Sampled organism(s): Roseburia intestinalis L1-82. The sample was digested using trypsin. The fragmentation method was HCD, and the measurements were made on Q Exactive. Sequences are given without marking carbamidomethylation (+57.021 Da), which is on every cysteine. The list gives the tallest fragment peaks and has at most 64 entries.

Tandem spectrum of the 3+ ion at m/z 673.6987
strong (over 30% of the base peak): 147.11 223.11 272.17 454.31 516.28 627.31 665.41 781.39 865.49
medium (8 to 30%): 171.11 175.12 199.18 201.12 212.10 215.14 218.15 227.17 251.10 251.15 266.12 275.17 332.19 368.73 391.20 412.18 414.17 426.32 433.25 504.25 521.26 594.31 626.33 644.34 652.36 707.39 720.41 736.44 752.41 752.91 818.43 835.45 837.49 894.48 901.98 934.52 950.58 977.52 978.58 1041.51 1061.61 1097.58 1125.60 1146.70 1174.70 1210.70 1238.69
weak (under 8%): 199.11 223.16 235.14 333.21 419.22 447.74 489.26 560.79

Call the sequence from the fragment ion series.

The precursor ion at m/z 673.6987 carries charge 3+, so its neutral mass is 2018.074 Da.

y ladder (C-terminus first), start = water + proton (19.018):
y1 147.11: +128.09 = K
y2 218.15: +71.04 = A
y3 275.17: +57.02 = G
y4 332.19: +57.02 = G
y5 419.22: +87.03 = S
y6 516.28: +97.06 = P
y7 644.34: +128.06 = Q
y8 781.39: +137.05 = H
y9 894.48: +113.09 = L/I
y10 1041.51: +147.03 = M(+15.99)
What is left from the last y ion to MH+: 977.57 = a gap of unknown composition

The b series is read from the N-terminus and starts from a proton (1.007):
b ion 454.31: +453.30 = a gap of unknown composition
b ion 665.41: +211.10 = a gap that could be N + P
b ion 736.44: +71.03 = A
b ion 865.49: +129.05 = E
b ion 1125.60: +260.11 = a gap that could be L/I + M(+15.99), or P + Y
b ion 1238.69: +113.09 = L/I

The complement of y 1041.51 lies 113.09 from b 865.49: L/I

The steps fix [gap 453.30][gap 211.10]AELM(+15.99)LHQPSGGAK, where a mass stands for residues that they leave open. I and L are not distinguished.

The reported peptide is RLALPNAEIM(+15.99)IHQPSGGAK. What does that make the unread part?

- RLAL: calculated 453.306, observed 453.30
- PN: calculated 211.096, observed 211.10
The peptide's calculated mass is 2018.073 Da.

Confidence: 0.99
Peaks accounted for:
  147.11 y1
  201.12 y2-17
  212.10 internal-PN
  218.15 y2
  223.16 internal-IH-28
  251.15 internal-IH
  266.12 internal-HQ
  275.17 y3
  332.19 y4
  333.21 b6^2+
  368.73 b7^2+
  391.20 y8^2+
  412.18 internal-PNAE
  419.22 y5
  426.32 a4
  433.25 b8^2+
  447.74 y9^2+
  454.31 b4
  489.26 y10-64^2+
  516.28 y6
  521.26 y10^2+
  626.33 y7-18
  627.31 y7-17
  644.34 y7
  652.36 precursor-64^3+
  665.41 b6
  736.44 b7
  752.41 b13^2+
  752.91 b13^2+ M+1
  781.39 y8
  835.45 b15-18^2+
  837.49 a8
  865.49 b8
  894.48 y9
  977.52 y10-64
  1041.51 y10
  1061.61 b10-64
  1125.60 b10
  1174.70 b11-64
  1210.70 a11
  1238.69 b11
Likely interfering peptide: SYYVQIGTSTTK/2 at m/z 674.34, with b2 251.10, b3 414.17, y6 594.31, y7 707.39, y9 934.52, y10 1097.58